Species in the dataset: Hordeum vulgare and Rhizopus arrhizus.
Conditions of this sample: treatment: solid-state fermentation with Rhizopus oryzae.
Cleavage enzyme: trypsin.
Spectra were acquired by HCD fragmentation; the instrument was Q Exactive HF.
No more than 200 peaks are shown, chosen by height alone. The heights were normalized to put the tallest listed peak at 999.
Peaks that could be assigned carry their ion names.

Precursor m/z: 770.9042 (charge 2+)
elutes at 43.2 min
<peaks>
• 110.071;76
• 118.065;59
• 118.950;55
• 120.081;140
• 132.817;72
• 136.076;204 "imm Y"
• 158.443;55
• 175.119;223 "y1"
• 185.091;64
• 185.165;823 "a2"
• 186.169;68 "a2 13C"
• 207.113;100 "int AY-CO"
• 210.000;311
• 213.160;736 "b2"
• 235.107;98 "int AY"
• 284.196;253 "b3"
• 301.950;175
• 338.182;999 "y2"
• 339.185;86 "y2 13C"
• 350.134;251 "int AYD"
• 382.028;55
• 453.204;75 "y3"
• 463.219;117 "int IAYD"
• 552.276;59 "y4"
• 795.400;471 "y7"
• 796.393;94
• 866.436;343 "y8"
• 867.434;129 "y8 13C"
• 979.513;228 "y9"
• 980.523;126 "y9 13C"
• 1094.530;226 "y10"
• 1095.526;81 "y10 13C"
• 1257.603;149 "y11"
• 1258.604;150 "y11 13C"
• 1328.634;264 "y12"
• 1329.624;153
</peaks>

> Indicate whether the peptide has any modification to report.
No, none to report.

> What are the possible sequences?
VIAYDLAGSVVDYR
Confidence: 0.99

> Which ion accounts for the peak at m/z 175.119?
The ion y1 accounts for m/z 175.119: the last residue (R), charge 1+.

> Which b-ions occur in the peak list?
b2 and b3.